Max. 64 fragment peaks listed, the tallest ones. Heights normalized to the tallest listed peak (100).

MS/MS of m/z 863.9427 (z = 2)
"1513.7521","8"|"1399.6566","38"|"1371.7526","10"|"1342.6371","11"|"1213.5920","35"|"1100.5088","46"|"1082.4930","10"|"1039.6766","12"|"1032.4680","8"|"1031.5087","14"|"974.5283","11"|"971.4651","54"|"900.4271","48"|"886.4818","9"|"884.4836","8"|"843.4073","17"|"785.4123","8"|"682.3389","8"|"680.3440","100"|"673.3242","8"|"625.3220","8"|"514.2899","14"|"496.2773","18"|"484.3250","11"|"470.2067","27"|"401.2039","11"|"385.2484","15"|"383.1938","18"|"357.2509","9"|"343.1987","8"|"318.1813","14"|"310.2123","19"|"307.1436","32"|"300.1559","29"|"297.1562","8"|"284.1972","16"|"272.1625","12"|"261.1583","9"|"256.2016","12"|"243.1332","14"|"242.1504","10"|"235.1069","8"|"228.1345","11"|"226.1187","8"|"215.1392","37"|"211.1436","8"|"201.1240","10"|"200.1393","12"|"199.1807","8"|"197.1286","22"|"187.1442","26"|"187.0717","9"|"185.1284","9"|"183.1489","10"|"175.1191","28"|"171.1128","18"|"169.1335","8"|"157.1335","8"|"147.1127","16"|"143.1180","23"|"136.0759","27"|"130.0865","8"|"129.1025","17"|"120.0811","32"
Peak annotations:
147.11,y1 +K
307.14,y2 +C[+57.0215]
470.21,y3 +Y
680.34,y5 +PL
843.41,y6 +Y
900.43,y7 +G
971.47,y8 +A
1100.51,y9 +E
1213.59,y10 +L
1342.64,y11 +E
1399.66,y12 +G
215.14,b2 +LT
385.25,b4 +IG
514.29,b5 +E
129.10,y1-H2O
130.09,y1-NH3
1082.49,y9-H2O
197.13,b2-H2O
310.21,b3-H2O
496.28,b5-H2O
187.14,a2
357.25,a4
143.12,IG-CO internal
171.11,IG internal
183.15,PL-CO internal
187.07,GE internal
211.14,PL internal
243.13,EL internal
272.16,TIG internal
300.16,IGE internal
401.20,TIGE internal
136.08,immonium Y
Top candidate: LTIGELEAGYPLYC[+57.0215]K (very strong, 99%)
Calculated monoisotopic mass: 1725.8648 Da; Mass error: +3.5 ppm; Measured neutral mass: 1725.871 Da; Residues the ladder does not order: L1-T2, P11-L12

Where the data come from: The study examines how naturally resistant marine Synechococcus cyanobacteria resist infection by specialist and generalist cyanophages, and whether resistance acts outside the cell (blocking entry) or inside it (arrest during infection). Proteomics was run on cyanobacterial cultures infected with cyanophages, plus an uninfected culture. Recorded for this sample: organism: Synechococcus; treatment: cyanophage infection. The digesting enzyme was trypsin. The spectra come from Q Exactive, and fragmentation was by HCD.